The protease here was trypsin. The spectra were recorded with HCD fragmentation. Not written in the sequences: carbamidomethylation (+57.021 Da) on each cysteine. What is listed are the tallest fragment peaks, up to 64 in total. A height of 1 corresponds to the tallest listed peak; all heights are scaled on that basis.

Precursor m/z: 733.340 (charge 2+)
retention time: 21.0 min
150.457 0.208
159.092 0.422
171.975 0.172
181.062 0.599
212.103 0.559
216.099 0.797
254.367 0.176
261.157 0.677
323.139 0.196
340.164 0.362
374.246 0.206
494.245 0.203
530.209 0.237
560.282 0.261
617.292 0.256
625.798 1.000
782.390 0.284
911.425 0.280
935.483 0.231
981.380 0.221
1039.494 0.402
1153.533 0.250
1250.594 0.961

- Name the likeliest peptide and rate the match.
  * SQPNQEYNMLNK | very strong, 99%

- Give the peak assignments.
  212.103: internal-PN
216.099: b2
261.157: y2
340.164: internal-QPN
374.246: y3
617.292: y10-NH3++
625.798: y10++
782.390: y6
911.425: y7
1039.494: y8
1153.533: y9
1250.594: y10

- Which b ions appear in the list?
  b2.

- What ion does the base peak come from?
  Ion: y10++. m/z: 625.798. Corresponds to the last 10 residues (PNQEYNMLNK), charge 2+.